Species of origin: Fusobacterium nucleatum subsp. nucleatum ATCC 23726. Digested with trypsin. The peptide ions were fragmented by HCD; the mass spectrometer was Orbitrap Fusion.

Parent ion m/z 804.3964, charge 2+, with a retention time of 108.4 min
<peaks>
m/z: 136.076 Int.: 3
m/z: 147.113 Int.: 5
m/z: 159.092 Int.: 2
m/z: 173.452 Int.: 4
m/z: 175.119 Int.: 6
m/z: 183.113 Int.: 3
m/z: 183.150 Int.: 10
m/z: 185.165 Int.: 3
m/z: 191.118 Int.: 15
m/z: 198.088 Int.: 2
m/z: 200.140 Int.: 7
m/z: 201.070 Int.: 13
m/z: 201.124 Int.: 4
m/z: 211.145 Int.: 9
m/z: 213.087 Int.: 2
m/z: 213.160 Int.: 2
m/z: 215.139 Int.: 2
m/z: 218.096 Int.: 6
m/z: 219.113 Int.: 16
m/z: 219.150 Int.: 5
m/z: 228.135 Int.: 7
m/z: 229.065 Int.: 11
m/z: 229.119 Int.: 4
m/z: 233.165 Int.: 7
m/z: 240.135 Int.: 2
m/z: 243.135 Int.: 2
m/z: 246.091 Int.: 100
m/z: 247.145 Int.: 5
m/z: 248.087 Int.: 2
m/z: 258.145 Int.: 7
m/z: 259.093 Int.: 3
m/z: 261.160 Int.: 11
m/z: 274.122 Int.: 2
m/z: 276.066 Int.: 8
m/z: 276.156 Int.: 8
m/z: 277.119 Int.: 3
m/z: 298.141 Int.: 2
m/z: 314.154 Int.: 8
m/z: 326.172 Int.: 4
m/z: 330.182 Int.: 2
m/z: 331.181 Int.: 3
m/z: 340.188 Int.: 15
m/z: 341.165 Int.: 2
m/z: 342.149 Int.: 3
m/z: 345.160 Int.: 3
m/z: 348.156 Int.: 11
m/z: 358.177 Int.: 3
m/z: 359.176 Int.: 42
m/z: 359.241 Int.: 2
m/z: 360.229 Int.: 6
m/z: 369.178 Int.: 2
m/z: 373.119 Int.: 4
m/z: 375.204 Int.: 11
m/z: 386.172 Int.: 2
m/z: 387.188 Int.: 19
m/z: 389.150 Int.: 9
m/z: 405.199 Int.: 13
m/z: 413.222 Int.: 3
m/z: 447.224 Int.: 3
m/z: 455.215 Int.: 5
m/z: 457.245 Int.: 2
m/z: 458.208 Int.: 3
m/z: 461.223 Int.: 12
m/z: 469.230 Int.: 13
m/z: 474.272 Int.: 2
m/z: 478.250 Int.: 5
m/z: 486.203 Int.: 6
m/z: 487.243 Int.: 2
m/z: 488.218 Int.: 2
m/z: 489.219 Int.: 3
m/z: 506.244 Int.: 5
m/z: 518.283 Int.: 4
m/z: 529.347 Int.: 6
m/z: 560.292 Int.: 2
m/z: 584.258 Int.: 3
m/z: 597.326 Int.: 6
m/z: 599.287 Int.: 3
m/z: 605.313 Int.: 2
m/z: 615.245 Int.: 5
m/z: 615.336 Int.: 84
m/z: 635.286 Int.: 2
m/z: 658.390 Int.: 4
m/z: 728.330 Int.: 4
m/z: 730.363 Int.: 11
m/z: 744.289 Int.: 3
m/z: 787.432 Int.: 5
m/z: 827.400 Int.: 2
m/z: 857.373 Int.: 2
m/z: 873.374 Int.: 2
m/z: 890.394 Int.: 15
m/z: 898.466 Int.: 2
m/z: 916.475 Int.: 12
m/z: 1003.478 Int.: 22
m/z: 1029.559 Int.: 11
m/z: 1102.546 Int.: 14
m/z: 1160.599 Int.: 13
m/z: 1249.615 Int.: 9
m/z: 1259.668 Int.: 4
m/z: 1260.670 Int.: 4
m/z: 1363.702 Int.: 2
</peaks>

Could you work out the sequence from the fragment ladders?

The precursor ion (m/z 804.3964, charge 2+) has a neutral mass of 1606.778 Da.

Reading the y ions from the C-terminus, with water plus a proton (19.018) as the start:
y1 147.113: +128.095 = K
y2 276.156: +129.043 = E
y3 405.199: +129.043 = E
y4 518.283: +113.084 = L/I
y5 615.336: +97.053 = P
y6 730.363: +115.027 = D
y7 890.394: +160.031 = C(+57.02)
y8 1003.478: +113.084 = L/I
y9 1102.546: +99.068 = V
y10 1249.615: +147.069 = F
Mass difference, last y ion to MH+: 358.17 = a gap of unknown composition

The b ions, taken from the N-terminus, build up from a proton (1.007):
b2 246.091: +245.084 = a gap that may be M + N (this step gives no order)
b3 359.176: +113.085 = L/I
b4 506.244: +147.068 = F
b5 605.313: +99.069 = V

Reading, N- to C-terminus: [245.084]LFVLC(cam)DPLEEK (unresolved stretches are given as masses). Mass does not tell L from I, so L stands for either.

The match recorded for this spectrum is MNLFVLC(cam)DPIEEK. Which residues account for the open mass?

MN accounts for the 245.084 gap (calc. 245.083).
Calculated mass 1606.774 Da; observed 1606.778 Da.

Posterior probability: 0.99
Matched peaks: y1 = 147.113, int PI-CO = 183.150, int VL-CO = 185.165, int NL-CO = 200.140, int PI = 211.145, int DP = 213.087, int VL = 213.160, int IE-CO = 215.139, a2 = 218.096, int FV-CO = 219.150, int NL = 228.135, b2-NH3 = 229.065, int LF-CO = 233.165, int IE = 243.135, b2 = 246.091, int FV = 247.145, y2-H2O = 258.145, int EE = 259.093, int LF = 261.160, int LC(cam) = 274.122, int C(cam)D = 276.066, y2 = 276.156, int DPI = 326.172, a3 = 331.181, int PIE = 340.188, b3-H2O = 341.165, b3-NH3 = 342.149, b3 = 359.176, int LFV = 360.229, int C(cam)DP = 373.119, int NLF = 375.204, y3-H2O = 387.188, int LC(cam)D = 389.150, y3 = 405.199, int DPIE = 455.215, int PIEE = 469.230, int NLFV = 474.272, a4 = 478.250, int LC(cam)DP = 486.203, int VLC(cam)D = 488.218, b4-NH3 = 489.219, b4 = 506.244, y4 = 518.283, y5-H2O = 597.326, b5 = 605.313, y5 = 615.336, y6 = 730.363, y7-NH3 = 873.374, y7 = 890.394, y8 = 1003.478, y9 = 1102.546, y10 = 1249.615